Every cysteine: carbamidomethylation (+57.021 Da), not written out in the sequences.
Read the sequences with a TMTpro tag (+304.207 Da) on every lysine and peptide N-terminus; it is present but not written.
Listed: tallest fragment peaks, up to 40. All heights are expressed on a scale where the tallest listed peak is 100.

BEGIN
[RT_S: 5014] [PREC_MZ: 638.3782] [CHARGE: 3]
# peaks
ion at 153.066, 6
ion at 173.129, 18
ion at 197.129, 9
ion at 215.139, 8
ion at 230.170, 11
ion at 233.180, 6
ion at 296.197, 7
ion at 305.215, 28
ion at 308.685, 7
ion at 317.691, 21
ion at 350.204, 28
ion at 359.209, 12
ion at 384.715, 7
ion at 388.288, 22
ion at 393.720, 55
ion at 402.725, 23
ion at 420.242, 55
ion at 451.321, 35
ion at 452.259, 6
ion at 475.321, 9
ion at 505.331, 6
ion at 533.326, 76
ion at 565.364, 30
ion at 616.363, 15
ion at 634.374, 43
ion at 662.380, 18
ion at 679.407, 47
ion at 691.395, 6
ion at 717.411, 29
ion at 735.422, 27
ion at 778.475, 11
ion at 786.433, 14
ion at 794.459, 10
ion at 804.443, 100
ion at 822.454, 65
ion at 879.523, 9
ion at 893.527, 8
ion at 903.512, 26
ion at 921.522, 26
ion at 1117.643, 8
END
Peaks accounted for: 451.321 (y1); 565.364 (y2); 679.407 (y3); 778.475 (y4); 879.523 (y5); 420.242 (b1); 533.326 (b2); 634.374 (b3); 735.422 (b4); 822.454 (b5); 921.522 (b6); 662.380 (y3-NH3); 616.363 (b3-H2O); 717.411 (b4-H2O); 804.443 (b5-H2O); 903.512 (b6-H2O); 1117.643 (b8-H2O); 505.331 (a2); 794.459 (a5); 893.527 (a6); 197.129 (IT-H2O internal); 215.139 (IT internal); 305.215 (whole tag)
Best hit: DITTSVLTVNNK
Estimated probability: 99%
Mods: only the fixed ones; Formula: C71[13C]14H147N17[15N]4O27; Share of listed intensity explained: 73%; Cleavages seen: 11 of 11; Source protein: Glycine N-methyltransferase (Gnmt, Q9QXF8); Taxon: Mus musculus; Measured neutral mass: 1912.113 Da; Order not fixed by the main ion series: none

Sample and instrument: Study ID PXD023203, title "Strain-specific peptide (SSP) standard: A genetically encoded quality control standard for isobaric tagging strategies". The sample was prepared from Mus musculus. The sample: material: liver; mixed channels: liver from 8 mouse strains (129S1/SvImJ, A/J, C57BL/6J, CAST/EiJ, NOD/ShiLtJ, NZO/HlLtJ, PWK/PhJ, WSB/EiJ). Proteolysis: trypsin. MS instrument: Orbitrap Eclipse | fragmentation: HCD.